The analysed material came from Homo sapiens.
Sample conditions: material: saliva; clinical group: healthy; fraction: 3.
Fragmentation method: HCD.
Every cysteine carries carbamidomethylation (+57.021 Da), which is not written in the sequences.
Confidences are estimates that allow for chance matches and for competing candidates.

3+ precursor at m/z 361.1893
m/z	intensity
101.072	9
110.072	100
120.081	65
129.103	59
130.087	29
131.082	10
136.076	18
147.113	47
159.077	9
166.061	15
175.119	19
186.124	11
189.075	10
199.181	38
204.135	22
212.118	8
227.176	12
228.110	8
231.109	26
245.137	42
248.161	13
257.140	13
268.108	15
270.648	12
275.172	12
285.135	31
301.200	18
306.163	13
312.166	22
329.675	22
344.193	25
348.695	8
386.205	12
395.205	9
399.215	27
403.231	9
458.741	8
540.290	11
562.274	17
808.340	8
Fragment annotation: 147.11 (y1 +K); 204.14 (y2 +G); 275.17 (y3 +A); 403.23 (y4 +Q); 540.29 (y5 +H); 270.65 (y5(2+)); 348.70 (y7(2+) +GV); 399.22 (y8(2+) +T); 312.17 (y9(3+) +H); 285.14 (b2 +FH); 129.10 (y1-H2O); 130.09 (y1-NH3); 186.12 (y2-H2O); 386.21 (y4-NH3); 458.74 (y9-H2O(2+)); 257.14 (a2); 131.08 (TG-CO internal); 159.08 (TG internal); 395.21 (HTGV internal); 101.07 (imm. Q); 110.07 (imm. H); 120.08 (imm. F)
Sequences that fit:
- FHTGVHQAGK, 99%
Molecular formula: C48H72N16O13
Calculated mass: 1080.5465 Da
Mass error: -0.4 ppm
Organism: Homo sapiens